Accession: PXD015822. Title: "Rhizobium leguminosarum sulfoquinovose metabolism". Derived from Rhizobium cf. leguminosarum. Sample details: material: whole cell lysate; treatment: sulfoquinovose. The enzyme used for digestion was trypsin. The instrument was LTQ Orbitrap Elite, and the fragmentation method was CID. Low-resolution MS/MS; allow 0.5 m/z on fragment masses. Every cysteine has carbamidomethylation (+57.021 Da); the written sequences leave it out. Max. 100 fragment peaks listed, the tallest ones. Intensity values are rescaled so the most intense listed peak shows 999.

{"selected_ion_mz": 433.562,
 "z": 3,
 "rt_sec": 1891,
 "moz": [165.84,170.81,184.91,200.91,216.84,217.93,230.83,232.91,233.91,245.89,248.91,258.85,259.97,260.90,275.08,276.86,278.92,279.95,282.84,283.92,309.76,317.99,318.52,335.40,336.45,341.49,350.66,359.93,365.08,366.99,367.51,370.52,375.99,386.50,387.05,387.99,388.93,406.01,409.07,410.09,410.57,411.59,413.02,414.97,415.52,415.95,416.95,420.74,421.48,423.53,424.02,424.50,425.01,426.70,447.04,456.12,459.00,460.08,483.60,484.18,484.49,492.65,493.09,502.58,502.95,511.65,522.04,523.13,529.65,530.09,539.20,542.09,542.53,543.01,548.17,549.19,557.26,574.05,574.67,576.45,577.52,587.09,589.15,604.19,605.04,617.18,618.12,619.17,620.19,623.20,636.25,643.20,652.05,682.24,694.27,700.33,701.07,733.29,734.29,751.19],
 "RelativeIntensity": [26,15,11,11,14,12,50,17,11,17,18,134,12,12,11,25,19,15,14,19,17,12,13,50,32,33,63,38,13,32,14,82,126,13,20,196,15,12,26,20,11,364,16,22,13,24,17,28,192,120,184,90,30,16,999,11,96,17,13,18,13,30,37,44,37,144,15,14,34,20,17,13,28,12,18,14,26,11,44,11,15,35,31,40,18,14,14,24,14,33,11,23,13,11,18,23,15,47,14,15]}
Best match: EFEAAHPGVTIK (confidence 0.85) / other (confidence 0.15)
Formula: C59H91N15O18; Theoretical neutral mass: 1297.6667 Da; Matched intensity: 36%; Bond coverage: 3 of 11; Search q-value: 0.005; Order taken from the database: E1-E3, H6-K12
Matched peaks:
mz,ion
447.04,y9^2
411.59,y8^2
511.65,y10^2 or b10-18^2
375.99,y7^2